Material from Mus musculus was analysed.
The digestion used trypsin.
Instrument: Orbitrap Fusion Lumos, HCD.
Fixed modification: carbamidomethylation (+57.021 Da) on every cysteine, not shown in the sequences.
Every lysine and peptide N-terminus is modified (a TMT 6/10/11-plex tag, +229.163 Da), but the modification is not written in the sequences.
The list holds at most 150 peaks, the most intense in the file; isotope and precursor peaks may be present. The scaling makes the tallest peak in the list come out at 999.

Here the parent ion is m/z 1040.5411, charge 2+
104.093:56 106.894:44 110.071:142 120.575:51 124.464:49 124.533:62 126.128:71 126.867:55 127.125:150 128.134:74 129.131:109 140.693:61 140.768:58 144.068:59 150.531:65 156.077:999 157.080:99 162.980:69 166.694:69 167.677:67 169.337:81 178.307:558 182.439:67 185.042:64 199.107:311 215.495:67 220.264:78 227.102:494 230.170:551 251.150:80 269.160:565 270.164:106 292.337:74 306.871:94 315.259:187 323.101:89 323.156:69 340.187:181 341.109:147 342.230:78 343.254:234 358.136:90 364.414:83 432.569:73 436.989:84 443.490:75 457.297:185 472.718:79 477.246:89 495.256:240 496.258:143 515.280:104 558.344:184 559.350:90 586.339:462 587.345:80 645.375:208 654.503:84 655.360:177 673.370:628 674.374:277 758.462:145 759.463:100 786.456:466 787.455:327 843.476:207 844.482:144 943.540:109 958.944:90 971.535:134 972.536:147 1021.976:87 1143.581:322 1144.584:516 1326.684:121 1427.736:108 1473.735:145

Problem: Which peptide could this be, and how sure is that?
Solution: INESIGQGDLSELPELH 0.99

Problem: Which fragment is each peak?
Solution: H immonium 110.071, reporter 126.128, reporter 127.125, reporter 128.134, reporter 129.131, y1 156.077, y1 isotope 157.080, int(PE-CO) 199.107, int(PE) 227.102, cleaved tag 230.170, y2-H2O 251.150, y2 269.160, y2 isotope 270.164, a1 315.259, int(ELP) 340.187, b1 343.254, int(GQGD) 358.136, b2 457.297, y4-H2O 477.246, y4 495.256, y4 isotope 496.258, a3 558.344, a3 isotope 559.350, b3 586.339, b3 isotope 587.345, a4 645.375, b4-H2O 655.360, b4 673.370, b4 isotope 674.374, a5 758.462, a5 isotope 759.463, b5 786.456, b5 isotope 787.455, b6 843.476, b6 isotope 844.482, a7 943.540, b7 971.535, b7 isotope 972.536, b9 1143.581, b11-NH3 1326.684

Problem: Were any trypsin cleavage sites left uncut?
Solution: It has none.

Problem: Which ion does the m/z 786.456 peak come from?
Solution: The signal at m/z 786.456 is annotated b5: the first 5 residues (INESI), charge 1+.

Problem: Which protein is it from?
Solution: Peroxisomal acyl-coenzyme A oxidase 1 (Acox1, Q9R0H0), residues 355 to 371 (shared; other genes: 2).